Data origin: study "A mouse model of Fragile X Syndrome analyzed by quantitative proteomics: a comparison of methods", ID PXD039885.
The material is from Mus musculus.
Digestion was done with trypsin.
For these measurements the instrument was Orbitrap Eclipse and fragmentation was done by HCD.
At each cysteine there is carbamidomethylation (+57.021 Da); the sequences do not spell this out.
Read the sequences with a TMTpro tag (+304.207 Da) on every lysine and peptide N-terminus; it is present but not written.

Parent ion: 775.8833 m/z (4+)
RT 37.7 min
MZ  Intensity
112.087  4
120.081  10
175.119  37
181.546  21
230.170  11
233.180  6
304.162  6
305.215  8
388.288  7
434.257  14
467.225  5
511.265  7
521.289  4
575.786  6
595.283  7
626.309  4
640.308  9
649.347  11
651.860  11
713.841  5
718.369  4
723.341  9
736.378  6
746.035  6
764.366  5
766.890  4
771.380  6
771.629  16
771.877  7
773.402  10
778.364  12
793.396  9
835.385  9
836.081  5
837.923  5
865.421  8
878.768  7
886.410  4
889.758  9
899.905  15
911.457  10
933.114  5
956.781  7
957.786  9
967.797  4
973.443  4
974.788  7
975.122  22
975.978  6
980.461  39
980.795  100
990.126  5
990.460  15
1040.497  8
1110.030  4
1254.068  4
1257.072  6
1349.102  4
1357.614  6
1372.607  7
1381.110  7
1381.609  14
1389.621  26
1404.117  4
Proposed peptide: ESQSEREEFENEFKQQYER (very high, 99%)
Modifications: only the fixed ones
Molecular formula: C121[13C]14H204N32[15N]4O47
Calculated mass: 3099.5031 Da
Precursor mass error: +0.3 ppm
Matched intensity: 47%
From protein: Serine/threonine-protein kinase MRCK alpha (Cdc42bpa, Q3UU96)
Protein positions: 749-767
Taxon: Mus musculus
Measured neutral mass: 3099.504 Da
Peak labels:
| m/z | ion |
|---|---|
| 175.12 | y1 |
| 304.16 | y2 |
| 467.23 | y3 |
| 595.28 | y4 |
| 723.34 | y5 |
| 651.86 | y7++ |
| 773.40 | y9++ |
| 837.92 | y10++ |
| 911.46 | y11++ |
| 975.98 | y12++ |
| 1040.50 | y13++ |
| 746.04 | y14+++ |
| 889.76 | y18+++ |
| 434.26 | b1 |
| 521.29 | b2 |
| 649.35 | b3 |
| 736.38 | b4 |
| 865.42 | b5 |
| 511.27 | b6++ |
| 575.79 | b7++ |
| 640.31 | b8++ |
| 713.84 | b9++ |
| 778.36 | b10++ |
| 835.39 | b11++ |
| 899.91 | b12++ |
| 973.44 | b13++ |
| 793.40 | b14+++ |
| 836.08 | b15+++ |
| 878.77 | b16+++ |
| 1110.03 | y14-NH3++ |
| 718.37 | b4-H2O |
| 771.38 | p-H2O++++ |
| 771.63 | p-NH3++++ |
| 112.09 | Imm-R-NH3 |
| 120.08 | Imm-F |
| 305.22 | cleaved tag |
| 771.88 | p-NH3++++ 13C |